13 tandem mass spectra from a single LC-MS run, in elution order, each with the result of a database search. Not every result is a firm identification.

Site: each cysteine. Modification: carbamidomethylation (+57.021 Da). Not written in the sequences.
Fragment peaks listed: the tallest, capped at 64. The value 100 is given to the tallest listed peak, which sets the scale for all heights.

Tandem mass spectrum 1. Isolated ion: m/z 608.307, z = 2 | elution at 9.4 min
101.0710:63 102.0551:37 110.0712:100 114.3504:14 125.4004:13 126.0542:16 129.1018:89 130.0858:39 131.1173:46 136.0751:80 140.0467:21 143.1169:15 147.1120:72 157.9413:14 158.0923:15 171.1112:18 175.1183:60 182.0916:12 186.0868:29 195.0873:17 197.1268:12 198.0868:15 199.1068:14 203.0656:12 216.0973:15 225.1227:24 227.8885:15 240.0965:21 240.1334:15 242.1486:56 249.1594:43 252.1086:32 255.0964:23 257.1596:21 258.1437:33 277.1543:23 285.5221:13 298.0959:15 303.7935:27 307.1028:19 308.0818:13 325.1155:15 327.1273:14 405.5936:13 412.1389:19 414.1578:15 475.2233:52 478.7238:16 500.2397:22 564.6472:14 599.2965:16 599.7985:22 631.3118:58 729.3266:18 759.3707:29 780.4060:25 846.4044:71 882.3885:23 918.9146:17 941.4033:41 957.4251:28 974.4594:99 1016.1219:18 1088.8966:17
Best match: LQQSQGVGQDR 98%
Mods: none
Annotated peaks: immonium Q 101.0710, y1-NH3 158.0923, y1 175.1183, b2-NH3 225.1227, b2 242.1486, y4 475.2233, y9-H2O++ 478.7238, precursor-H2O++ 599.2965, precursor-H2O++ M+1 599.7985, y6 631.3118, y7 759.3707, y8 846.4044, y9-NH3 957.4251, y9 974.4594

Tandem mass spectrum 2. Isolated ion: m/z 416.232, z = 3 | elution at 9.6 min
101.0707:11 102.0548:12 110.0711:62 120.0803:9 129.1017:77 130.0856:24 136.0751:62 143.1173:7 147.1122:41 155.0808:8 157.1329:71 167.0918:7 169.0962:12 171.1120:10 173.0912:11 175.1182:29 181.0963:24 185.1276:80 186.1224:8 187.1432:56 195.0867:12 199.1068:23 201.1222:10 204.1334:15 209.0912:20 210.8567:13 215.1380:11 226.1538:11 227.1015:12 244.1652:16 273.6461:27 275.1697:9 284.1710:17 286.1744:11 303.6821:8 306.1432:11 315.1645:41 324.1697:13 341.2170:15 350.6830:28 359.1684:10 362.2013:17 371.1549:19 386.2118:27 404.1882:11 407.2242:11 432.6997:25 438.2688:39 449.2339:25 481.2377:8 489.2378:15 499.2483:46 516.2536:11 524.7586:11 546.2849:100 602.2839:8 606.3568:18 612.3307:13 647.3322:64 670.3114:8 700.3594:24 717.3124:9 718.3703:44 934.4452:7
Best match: unassigned

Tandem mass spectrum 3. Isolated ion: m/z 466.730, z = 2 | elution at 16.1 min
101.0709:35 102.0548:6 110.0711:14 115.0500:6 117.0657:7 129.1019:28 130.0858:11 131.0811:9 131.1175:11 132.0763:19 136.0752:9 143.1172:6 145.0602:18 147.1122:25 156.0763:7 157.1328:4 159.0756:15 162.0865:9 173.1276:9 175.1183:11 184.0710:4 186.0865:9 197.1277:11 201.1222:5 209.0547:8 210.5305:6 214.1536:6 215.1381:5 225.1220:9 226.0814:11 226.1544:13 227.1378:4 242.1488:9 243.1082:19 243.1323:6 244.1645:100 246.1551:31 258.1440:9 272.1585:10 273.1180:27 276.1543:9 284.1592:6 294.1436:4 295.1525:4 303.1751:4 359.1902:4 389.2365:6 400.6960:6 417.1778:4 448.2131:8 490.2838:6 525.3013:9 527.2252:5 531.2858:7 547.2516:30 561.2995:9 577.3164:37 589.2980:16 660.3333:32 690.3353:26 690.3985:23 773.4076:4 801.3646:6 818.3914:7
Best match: unknown

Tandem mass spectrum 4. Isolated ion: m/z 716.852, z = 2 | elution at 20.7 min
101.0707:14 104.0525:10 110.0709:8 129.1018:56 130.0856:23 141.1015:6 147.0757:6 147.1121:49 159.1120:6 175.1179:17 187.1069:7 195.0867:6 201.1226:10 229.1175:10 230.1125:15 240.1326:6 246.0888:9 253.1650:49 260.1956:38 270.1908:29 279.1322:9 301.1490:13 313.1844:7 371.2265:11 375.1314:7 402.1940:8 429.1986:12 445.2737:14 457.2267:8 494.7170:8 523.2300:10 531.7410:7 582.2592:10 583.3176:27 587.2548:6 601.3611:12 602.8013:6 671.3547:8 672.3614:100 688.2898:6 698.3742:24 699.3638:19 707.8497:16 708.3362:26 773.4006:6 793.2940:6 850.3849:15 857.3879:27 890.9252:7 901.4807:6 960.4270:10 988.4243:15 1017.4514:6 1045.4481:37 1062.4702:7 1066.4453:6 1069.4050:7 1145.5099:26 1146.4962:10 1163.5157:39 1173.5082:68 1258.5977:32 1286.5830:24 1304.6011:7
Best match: IRPTDCNMGQLK 90%
Mods: only the fixed ones
Annotated peaks: immonium Q 101.0707, immonium M 104.0525, y1-H2O 129.1018, y1-NH3 130.0856, y1 147.1121, internal-NM 246.0888, b2-NH3 253.1650, y2 260.1956, b2 270.1908, y3-NH3 371.2265, b7++ 429.1986, y4 445.2737, b8++ 494.7170, b9++ 523.2300, y10++ 582.2592, b5 583.3176, b10++ 587.2548, precursor-H2O++ 707.8497, precursor-NH3++ 708.3362, y7 850.3849, b7 857.3879, a8 960.4270, b8 988.4243, a9 1017.4514, b9 1045.4481, y10-H2O 1145.5099, y10-NH3 1146.4962, y10 1163.5157, b10 1173.5082, a11 1258.5977, b11 1286.5830

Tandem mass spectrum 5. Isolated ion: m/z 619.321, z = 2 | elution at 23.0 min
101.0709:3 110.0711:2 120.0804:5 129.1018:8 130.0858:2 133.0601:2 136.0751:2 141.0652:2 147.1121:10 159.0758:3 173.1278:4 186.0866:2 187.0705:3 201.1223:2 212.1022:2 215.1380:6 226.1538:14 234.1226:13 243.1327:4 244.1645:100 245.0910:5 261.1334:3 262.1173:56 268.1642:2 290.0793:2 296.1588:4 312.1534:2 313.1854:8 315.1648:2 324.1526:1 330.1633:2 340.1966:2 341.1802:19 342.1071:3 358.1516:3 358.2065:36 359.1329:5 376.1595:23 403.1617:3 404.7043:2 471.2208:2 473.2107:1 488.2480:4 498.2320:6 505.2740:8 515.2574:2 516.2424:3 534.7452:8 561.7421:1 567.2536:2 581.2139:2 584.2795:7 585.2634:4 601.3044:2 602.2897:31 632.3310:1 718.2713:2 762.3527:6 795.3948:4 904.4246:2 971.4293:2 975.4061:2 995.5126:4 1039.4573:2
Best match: LESLYQQQTK 55%; or other 45%
Annotated peaks: immonium Q 101.0709, y1-H2O 129.1018, y1-NH3 130.0858, immonium Y 136.0751, y1 147.1121, a2 215.1380, b2 243.1327, b3-H2O 312.1534, b3 330.1633, y3-H2O 358.2065, y5 632.3310, y6 795.3948, y8 995.5126

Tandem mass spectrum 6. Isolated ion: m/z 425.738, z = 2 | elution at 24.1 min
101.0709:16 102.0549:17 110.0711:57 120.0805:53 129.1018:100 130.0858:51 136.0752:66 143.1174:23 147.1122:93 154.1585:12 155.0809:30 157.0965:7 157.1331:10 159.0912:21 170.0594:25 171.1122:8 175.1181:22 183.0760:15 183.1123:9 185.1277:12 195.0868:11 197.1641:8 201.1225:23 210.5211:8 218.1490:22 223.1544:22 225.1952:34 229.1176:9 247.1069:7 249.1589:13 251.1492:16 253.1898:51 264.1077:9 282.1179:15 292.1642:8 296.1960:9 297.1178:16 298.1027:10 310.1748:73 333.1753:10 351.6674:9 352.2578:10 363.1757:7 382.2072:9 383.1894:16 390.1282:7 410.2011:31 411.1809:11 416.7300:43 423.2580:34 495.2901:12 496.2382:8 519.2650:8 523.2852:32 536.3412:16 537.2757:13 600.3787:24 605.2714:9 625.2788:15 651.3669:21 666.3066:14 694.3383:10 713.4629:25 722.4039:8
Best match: QADLLYK 98%
Mods: none
Annotated peaks: a1 101.0709, y1-H2O 129.1018, y1-NH3 130.0858, immonium Y 136.0752, y1 147.1122, b2-NH3 183.0760, y2-H2O 292.1642, b3-H2O 297.1178, b3-NH3 298.1027, y2 310.1748, b4-H2O 410.2011, b4-NH3 411.1809, precursor-H2O++ 416.7300, y3 423.2580, b5-H2O 523.2852, y4 536.3412, y5 651.3669, y6 722.4039

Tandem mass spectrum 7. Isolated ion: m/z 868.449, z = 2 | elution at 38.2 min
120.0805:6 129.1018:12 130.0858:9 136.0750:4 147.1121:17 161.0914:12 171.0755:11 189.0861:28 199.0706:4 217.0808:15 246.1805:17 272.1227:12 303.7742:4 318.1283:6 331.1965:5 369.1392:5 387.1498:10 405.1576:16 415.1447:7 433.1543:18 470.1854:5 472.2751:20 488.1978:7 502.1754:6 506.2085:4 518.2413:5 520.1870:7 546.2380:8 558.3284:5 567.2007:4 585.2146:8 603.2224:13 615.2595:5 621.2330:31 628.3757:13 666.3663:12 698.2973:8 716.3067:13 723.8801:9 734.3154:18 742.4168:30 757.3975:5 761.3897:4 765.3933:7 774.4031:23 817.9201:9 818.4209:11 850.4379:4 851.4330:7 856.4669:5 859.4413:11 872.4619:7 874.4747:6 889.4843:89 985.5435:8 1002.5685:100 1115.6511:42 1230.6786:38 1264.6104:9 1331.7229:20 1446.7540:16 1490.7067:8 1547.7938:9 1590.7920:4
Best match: no reliable match

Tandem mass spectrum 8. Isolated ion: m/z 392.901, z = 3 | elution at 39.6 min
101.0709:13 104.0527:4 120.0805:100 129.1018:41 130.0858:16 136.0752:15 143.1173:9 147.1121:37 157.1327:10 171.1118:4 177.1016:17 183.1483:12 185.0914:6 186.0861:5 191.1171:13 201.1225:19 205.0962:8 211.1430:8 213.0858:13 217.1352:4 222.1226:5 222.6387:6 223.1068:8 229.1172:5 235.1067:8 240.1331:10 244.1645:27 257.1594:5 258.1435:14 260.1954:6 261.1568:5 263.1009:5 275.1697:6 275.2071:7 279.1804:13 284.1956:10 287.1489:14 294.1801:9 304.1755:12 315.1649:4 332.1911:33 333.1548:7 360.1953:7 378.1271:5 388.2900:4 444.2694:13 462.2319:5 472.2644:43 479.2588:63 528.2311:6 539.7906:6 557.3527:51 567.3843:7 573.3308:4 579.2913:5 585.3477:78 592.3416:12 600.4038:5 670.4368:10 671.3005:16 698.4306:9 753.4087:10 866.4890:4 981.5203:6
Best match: FRPALIFGQK 99%
Mods: none
Annotated peaks: immonium Q 101.0709, immonium F 120.0805, y1-H2O 129.1018, y1-NH3 130.0858, y1 147.1121, internal-FG-CO 177.1016, internal-GQ 186.0861, internal-FG 205.0962, y4++ 240.1331, y2-H2O 257.1594, y2-NH3 258.1435, internal-IF 261.1568, y2 275.1697, b2-NH3 287.1489, b2 304.1755, y3-NH3 315.1649, y3 332.1911, internal-FGQ 333.1548, a4 444.2694, y4-NH3 462.2319, b4 472.2644, y4 479.2588, a5 557.3527, b5 585.3477, y5 592.3416, a6 670.4368, b6 698.4306
Looks chimeric with: VPDISDYIKK (3+), giving y2 275.2071, y3 388.2900, y6 753.4087, y7 866.4890, y8 981.5203

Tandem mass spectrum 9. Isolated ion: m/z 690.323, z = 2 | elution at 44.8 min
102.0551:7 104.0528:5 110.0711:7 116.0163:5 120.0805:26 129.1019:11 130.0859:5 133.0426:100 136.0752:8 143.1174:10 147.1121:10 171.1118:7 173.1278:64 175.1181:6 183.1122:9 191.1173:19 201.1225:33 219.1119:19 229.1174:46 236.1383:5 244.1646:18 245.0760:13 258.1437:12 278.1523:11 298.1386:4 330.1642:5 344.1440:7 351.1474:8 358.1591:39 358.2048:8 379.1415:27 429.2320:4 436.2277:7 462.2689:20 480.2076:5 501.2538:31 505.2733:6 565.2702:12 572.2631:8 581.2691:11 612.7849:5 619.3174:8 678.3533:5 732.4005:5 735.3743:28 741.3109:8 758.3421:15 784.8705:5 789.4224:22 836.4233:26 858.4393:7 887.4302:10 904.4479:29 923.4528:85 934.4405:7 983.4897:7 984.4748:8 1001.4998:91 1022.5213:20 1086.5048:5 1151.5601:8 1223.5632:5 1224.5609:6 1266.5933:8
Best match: unknown

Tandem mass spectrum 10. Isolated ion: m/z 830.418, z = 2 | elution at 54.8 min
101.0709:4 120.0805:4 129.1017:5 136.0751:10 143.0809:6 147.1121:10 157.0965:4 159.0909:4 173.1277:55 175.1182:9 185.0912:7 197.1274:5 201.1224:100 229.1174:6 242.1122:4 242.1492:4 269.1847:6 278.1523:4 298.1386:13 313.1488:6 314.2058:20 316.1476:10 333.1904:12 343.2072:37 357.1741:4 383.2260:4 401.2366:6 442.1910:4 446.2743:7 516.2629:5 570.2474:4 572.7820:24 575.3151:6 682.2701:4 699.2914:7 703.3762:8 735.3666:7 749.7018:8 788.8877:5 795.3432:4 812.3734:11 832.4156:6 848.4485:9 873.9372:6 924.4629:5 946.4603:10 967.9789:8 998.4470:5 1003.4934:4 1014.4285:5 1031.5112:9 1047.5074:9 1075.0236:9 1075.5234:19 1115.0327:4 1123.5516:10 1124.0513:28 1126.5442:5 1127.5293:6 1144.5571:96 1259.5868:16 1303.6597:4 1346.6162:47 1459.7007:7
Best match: DIQNNGGIITLQDMK 50%; or other 50%
Annotated peaks: immonium Q 101.0709, y1-H2O 129.1017, y1 147.1121, a2 201.1224, b2 229.1174, y2 278.1523, b3 357.1741, b7-NH3 682.2701, y6 735.3666, y7 848.4485, y12 1303.6597

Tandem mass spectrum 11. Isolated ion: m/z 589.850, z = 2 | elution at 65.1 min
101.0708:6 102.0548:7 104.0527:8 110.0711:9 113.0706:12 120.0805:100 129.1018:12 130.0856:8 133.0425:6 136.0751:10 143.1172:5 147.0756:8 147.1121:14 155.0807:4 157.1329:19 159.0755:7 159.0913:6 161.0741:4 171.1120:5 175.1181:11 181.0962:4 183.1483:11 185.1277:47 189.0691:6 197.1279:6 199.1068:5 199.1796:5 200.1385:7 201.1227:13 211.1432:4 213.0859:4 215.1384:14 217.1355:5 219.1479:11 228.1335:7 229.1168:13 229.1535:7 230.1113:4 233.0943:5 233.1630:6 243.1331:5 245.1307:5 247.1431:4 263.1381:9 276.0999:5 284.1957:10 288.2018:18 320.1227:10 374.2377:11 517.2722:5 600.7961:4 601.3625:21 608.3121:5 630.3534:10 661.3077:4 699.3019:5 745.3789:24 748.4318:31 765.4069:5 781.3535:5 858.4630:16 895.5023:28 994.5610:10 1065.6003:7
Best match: IAVFFGGINIK 98%
Mods: none
Annotated peaks: immonium F 120.0805, y1-H2O 129.1018, y1-NH3 130.0856, internal-AV-CO 143.1172, y1 147.1121, a2 157.1329, internal-AV 171.1120, b2 185.1277, internal-IN-CO 200.1385, internal-VF-CO 219.1479, internal-IN 228.1335, internal-VF 247.1431, b3 284.1957, y3 374.2377, y6 601.3625, y7 748.4318, y8 895.5023, y9 994.5610, y10 1065.6003

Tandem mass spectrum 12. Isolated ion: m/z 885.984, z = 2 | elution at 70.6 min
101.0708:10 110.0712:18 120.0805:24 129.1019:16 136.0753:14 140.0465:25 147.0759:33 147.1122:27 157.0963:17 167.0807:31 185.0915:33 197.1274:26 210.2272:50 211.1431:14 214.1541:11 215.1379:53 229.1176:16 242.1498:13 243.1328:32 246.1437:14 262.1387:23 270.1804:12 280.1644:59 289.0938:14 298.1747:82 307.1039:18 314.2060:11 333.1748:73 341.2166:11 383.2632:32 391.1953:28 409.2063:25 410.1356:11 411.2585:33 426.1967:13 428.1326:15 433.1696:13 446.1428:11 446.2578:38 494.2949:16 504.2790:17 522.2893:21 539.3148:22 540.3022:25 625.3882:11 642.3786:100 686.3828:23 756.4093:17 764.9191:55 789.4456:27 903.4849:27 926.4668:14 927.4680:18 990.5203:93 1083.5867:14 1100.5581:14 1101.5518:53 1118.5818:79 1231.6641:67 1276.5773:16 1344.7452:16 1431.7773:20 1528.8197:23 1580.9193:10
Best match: no confident match

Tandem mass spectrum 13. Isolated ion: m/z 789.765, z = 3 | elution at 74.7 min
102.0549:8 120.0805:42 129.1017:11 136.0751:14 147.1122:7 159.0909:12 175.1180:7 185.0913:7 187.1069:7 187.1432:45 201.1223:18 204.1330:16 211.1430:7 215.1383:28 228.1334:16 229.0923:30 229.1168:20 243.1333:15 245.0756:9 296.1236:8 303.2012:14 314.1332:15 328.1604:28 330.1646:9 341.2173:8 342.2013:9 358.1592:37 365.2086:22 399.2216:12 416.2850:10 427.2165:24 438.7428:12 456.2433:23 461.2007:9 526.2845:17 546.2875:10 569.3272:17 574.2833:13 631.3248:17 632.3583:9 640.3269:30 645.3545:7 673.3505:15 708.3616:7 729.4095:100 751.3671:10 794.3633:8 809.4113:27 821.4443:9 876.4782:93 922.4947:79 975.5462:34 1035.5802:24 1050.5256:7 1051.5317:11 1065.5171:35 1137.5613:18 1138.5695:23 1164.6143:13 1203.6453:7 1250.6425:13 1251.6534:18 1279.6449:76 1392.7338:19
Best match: unknown

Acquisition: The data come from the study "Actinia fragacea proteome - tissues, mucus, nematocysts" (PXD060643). Species: Actinia fragacea. The sample: extract: SDT buffer protein extract, trypsin digest. Proteolysis was carried out with trypsin. The instrument was Q Exactive HF.